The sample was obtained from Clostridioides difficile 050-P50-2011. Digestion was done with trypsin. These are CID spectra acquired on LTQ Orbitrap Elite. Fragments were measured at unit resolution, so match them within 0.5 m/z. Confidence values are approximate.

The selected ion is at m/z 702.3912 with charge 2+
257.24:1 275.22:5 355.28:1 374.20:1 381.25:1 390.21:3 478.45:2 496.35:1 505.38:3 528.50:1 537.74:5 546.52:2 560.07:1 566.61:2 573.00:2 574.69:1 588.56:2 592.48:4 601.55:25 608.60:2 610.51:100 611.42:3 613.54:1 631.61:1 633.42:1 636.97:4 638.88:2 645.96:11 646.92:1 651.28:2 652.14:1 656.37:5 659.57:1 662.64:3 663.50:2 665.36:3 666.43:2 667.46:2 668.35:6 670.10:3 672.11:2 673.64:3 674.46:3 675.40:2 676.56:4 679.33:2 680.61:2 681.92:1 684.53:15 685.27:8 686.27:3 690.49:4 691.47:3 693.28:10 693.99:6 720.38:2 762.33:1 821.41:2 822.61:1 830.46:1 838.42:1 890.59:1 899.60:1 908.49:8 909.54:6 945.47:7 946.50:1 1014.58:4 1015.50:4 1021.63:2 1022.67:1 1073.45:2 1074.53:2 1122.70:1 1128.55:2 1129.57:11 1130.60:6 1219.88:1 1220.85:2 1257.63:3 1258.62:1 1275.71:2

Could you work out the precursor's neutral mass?
With 1.00728 as the proton mass, (m/z − 1.00728) × 2 = 1402.768 Da.

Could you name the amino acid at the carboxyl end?
K, lysine.

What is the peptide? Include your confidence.
- IAPTISTSKDDKK (prob. 0.99)

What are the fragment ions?
275.22 y2
390.21 y3
505.38 y4
601.55 y11-H2O²⁺
610.51 y11²⁺
645.96 y12²⁺
656.37 a7
684.53 b7
693.28 parent-H2O²⁺
720.38 y6
908.49 y8
909.54 y8+i
1014.58 b10
1129.57 b11
1130.60 b11+i
1257.63 b12
1258.62 b12+i

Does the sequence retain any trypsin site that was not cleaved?
Cleavage did not occur after K9 and K12; the total is 2.

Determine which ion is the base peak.
m/z 610.51 is y11²⁺: the last 11 residues (PTISTSKDDKK), charge 2+.

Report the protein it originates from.
ABC transporter iron-family extracellular substrate-binding protein (yclQ, A0AB74QYT9), residues 136 to 148 (other genes whose proteins hold it: 2).